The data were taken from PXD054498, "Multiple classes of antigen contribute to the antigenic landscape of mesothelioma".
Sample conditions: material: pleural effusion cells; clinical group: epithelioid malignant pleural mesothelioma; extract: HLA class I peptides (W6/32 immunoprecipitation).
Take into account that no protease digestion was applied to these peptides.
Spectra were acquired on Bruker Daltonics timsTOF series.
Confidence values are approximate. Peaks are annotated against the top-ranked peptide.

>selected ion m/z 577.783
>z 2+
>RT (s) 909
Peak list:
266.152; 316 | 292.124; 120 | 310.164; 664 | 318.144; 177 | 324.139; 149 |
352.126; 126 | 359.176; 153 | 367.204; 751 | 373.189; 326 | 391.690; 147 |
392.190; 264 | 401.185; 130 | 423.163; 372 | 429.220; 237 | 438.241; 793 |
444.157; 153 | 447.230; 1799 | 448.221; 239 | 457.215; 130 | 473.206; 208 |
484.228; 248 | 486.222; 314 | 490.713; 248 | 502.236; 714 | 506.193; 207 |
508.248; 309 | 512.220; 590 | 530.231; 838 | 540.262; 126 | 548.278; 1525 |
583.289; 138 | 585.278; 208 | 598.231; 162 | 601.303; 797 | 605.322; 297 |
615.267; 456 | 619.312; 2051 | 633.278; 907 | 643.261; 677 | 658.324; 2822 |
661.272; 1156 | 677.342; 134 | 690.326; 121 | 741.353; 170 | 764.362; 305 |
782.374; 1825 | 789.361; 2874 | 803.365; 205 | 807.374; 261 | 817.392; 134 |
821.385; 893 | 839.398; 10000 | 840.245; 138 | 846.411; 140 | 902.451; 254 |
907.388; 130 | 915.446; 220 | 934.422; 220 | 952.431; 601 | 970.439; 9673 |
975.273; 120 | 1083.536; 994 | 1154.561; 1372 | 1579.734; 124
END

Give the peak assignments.
447.230  y3
548.278  y4
619.312  y5
782.374  y6
391.690  y6(2+)
839.398  y7
970.439  y8
1083.536  y9
373.189  b4
429.220  y3-H2O
601.303  y5-H2O
764.362  y6-H2O
821.385  y7-H2O
952.431  y8-H2O
690.326  b7-H2O
1154.561  p
292.124  internal-GYA
352.126  internal-MGY
367.204  internal-THK
423.163  internal-MGYA
438.241  internal-ATHK
473.206  internal-YATH

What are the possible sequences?
ALMGYATHKY (confident)

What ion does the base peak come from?
What appears at m/z 839.398 is y7, namely the last 7 residues (GYATHKY), charge 1+.

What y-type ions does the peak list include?
y3, y4, y5, y6, y7, y8 and y9.